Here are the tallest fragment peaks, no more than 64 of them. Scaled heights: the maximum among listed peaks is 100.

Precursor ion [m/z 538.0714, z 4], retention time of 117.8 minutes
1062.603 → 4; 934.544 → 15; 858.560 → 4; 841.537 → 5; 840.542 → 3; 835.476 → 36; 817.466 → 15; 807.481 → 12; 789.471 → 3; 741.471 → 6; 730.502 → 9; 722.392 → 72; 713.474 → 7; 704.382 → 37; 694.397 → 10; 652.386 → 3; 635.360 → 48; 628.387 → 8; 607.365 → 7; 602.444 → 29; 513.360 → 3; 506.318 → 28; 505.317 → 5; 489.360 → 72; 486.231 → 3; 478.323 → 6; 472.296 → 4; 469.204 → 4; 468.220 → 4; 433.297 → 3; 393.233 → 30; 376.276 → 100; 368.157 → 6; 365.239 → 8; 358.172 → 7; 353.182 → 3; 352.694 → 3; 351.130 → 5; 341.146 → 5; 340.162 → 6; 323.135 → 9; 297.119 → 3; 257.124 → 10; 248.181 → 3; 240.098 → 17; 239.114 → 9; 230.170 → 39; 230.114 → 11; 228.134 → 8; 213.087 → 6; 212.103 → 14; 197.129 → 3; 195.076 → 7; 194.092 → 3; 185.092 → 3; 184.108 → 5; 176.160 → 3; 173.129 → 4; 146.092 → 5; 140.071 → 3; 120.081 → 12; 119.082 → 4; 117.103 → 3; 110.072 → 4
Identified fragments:
m/z 376.276: y1 +K(+229.16)
m/z 489.360: y2 +I
m/z 602.444: y3 +L
m/z 730.502: y4 +Q
m/z 858.560: y5 +Q
m/z 393.233: b1 +(+229.16)-Y
m/z 506.318: b2 +L
m/z 635.360: b3 +E
m/z 722.392: b4 +S
m/z 835.476: b5 +L
m/z 934.544: b6 +V
m/z 1062.603: b7 +Q
m/z 713.474: y4-NH3
m/z 841.537: y5-NH3
m/z 704.382: b4-H2O
m/z 817.466: b5-H2O
m/z 365.239: a1
m/z 478.323: a2
m/z 607.365: a3
m/z 694.397: a4
m/z 807.481: a5
m/z 212.103: QT-H2O internal
m/z 228.134: VQ internal
m/z 230.114: QT internal
m/z 257.124: QQ internal
m/z 340.162: QTQ-H2O internal
m/z 358.172: QTQ internal
m/z 486.231: QTQQ internal
m/z 230.170: whole tag
First choice: (+229.16)-YLESLVQTQQQLIK(+229.16)
ID confidence: 99%
Other contenders: none close
Formula: C92[13C]8H167N21[15N]2O28 | Theoretical neutral mass: 2148.2560 Da | Precursor mass error: +0.2 ppm | Bonds covered: 12 of 13 | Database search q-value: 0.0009 | From protein: Sorting nexin-2 (SNX2, O60749) | Position in protein: 493-506 | Residues whose order the peaks leave open: T8-Q9

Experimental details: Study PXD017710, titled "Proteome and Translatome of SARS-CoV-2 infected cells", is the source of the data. The sample originates from Homo sapiens. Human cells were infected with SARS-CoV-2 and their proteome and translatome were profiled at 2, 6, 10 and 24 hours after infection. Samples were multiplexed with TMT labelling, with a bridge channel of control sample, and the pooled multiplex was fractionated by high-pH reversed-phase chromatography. Experimental condition: run type: fraction series; material: cells; fraction: 6. The protease here was trypsin. Data were collected with HCD fragmentation on Q Exactive HF.